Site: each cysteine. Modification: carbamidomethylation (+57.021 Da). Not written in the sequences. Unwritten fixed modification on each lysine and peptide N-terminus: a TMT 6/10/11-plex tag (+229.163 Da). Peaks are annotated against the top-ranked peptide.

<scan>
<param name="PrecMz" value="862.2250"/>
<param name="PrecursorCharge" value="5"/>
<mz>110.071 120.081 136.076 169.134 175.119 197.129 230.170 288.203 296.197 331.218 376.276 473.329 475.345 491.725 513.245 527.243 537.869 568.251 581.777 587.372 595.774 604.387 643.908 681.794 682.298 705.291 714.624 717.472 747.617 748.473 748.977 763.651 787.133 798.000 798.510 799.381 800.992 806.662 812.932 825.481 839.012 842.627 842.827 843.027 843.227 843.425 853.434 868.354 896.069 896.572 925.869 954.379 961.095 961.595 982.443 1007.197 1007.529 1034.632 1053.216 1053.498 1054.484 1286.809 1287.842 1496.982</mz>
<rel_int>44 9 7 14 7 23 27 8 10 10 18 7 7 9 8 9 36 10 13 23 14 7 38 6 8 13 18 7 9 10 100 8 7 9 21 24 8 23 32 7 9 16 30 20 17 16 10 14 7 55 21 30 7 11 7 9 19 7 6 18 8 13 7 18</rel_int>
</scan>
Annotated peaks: 376.28 [y1 +K] | 475.35 [y2 +V] | 604.39 [y3 +E] | 717.47 [y4 +I] | 537.87 [y5^2 +K] | 1286.81 [y7 +PD] | 643.91 [y7^2] | 748.98 [y9^2 +PL] | 798.51 [y10^2 +V] | 896.57 [y12^2 +PV] | 961.10 [y13^2 +E] | 1034.63 [y14^2 +F] | 787.13 [y17^3 +GPH] | 825.48 [y18^3 +D] | 1007.20 [y23^3] | 799.38 [b5] | 982.44 [b8-H3PO4] | 491.73 [b8-H3PO4^2] | 527.24 [b9-H3PO4^2] | 595.77 [b10-H3PO4^2] | 681.79 [b12-H3PO4^2] | 868.35 [b15-H3PO4^2] | 925.87 [b16-H3PO4^2] | 954.38 [b17-H3PO4^2] | 842.63 [p-H3PO4^5] | 169.13 [int PV-CO] | 197.13 [int PV] | 296.20 [int PVV] | 110.07 [imm. H] | 120.08 [imm. F] | 230.17 [intact tag] | 682.30 [b12-H3PO4^2 iso1] | 842.83 [p-H3PO4^5 iso1] | 843.03 [p-H3PO4^5 iso2] | 843.23 [p-H3PO4^5 iso3] | 961.60 [y13^2 iso1] | 1007.53 [y23^3 iso1]
Candidate: SHETDGGS[+79.9663]AHGDEEDDGPHFEPVVPLPDKIEVK - 80%; S[+79.9663]HETDGGSAHGDEEDDGPHFEPVVPLPDKIEVK - 10%; SHET[+79.9663]DGGSAHGDEEDDGPHFEPVVPLPDKIEVK - 5%
The fragments leave the site open.
Source protein: E3 SUMO-protein ligase RanBP2 (Ranbp2, A0A8I5YC36); Residues: 1147-1179; Taxon: Rattus norvegicus

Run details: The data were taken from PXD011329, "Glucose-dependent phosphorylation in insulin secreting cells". The biological source of the sample is Rattus norvegicus. Experimental condition: strain: INS-1E; material: cell lysate; medium: Krebs-Ringer bicarbonate HEPES buffer; extract: TiO2 phosphopeptide-enriched; multiplexed conditions: high glucose 16.7 mM and low glucose 2.5 mM at 5, 30 and 60 min. The peptides come from proteins digested with trypsin. Recorded on LTQ Orbitrap Elite.